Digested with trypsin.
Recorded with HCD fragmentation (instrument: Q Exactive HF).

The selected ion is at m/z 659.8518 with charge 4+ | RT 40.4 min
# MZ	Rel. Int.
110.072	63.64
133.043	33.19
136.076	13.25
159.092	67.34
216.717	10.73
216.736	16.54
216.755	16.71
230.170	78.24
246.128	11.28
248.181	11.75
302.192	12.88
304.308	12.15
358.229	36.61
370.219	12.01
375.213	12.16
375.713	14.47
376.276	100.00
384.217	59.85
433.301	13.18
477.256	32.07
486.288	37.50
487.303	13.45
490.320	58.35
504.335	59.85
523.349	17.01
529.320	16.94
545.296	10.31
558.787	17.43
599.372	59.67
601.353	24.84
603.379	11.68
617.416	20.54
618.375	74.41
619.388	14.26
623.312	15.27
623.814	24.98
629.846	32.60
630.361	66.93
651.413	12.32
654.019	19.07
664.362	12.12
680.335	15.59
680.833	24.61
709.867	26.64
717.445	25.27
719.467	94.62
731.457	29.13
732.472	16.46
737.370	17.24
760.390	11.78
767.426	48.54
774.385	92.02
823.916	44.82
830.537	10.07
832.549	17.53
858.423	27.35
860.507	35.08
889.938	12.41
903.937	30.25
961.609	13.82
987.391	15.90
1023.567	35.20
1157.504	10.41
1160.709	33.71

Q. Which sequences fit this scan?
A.
- (tmt)-K(tmt)PEGSWDC(cam)EVC(cam)LVQNK(tmt) | confident

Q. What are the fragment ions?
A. {"376.276": "y1", "774.385": "b9(2+)", "230.170": "cleaved tag", "618.375": "y3", "159.092": "Imm-W", "490.320": "y2", "823.916": "b10(2+)", "133.043": "Imm-C(cam)", "629.846": "b7(2+)", "903.937": "b11(2+)", "709.867": "b8(2+)", "717.445": "y4", "601.353": "y3-17", "830.537": "y5"}

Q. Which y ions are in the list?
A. y1, y2, y3, y4 and y5.

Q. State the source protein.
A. Nuclear pore complex protein Nup153 (Nup153, P49791), residues 845 to 860.